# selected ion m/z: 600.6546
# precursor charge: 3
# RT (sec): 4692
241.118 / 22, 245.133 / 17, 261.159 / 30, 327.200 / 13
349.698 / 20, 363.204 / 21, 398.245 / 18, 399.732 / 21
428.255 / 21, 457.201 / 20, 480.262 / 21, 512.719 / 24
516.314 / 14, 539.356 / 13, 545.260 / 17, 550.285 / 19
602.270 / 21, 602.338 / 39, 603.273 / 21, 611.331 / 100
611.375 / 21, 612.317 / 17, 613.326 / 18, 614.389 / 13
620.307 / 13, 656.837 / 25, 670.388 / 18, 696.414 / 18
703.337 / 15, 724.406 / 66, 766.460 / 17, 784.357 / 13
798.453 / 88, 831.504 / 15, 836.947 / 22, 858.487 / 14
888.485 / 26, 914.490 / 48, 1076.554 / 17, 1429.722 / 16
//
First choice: RPTAANLYDPFLFFK
Chance of being right: 0.90
Alternative assignments: none close
Modifications: none | Chemical formula: C88H126N20O21 | Precursor mass error: +0.7 ppm | Backbone bonds with an ion: 4 of 14 | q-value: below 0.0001 | Species: Flavobacterium johnsoniae
Interpreted peaks: 611.331 b6, 798.453 y6, 724.406 b7, 399.732 y6(2+), 480.262 b5-NH3, 550.285 b10(2+), 696.414 a7, 1076.554 y8

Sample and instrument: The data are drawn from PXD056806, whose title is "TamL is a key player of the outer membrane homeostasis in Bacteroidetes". Species of origin: Flavobacterium johnsoniae. The proteins had been digested by trypsin. Acquisition was done on timsTOF Pro.